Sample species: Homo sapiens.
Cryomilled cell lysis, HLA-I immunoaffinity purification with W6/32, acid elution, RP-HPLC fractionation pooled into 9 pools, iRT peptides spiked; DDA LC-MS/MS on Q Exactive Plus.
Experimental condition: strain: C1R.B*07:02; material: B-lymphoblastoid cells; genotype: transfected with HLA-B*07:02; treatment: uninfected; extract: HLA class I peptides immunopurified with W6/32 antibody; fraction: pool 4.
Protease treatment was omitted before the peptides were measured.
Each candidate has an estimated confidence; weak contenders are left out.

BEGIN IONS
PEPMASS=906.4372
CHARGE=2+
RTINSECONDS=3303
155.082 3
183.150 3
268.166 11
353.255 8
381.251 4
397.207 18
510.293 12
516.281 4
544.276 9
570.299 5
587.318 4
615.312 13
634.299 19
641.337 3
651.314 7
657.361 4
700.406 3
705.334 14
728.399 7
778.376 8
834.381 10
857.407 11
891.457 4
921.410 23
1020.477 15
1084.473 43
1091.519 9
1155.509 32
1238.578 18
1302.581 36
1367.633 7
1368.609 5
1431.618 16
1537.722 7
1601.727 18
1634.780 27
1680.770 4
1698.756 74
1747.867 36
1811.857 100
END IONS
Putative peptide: IPGLEFAYSEAPRSM(ox)Q (prob. 0.99)
Modified residues: oxidation on M15
Explained intensity: 78%
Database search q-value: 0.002
Source protein: Solute carrier family 15 member 3 (SLC15A3, Q8IY34)
Residues: 477-492
Species: Homo sapiens
Order not shown by the fragments: I1-P2, P12-Q16
Marked peaks: y5 at 634.30, y6 at 705.33, y7 at 834.38, y8 at 921.41, y9 at 1084.47, y10 at 1155.51, y11 at 1302.58, y12 at 1431.62, y14 at 1601.73, b3 at 268.17, b4 at 381.25, b5 at 510.29, b6 at 657.36, b7 at 728.40, b8 at 891.46, y5-CH4SO at 570.30, y6-CH4SO at 641.34, y8-CH4SO at 857.41, y9-CH4SO at 1020.48, y10-CH4SO at 1091.52, y11-CH4SO at 1238.58, y14-CH4SO at 1537.72, y15-CH4SO at 1634.78, y15-H2O at 1680.77, a2 at 183.15, a4 at 353.26, a7 at 700.41, precursor at 1811.86, internal PG at 155.08, internal PGLE at 397.21, internal PGLEF at 544.28, internal PGLEFA at 615.31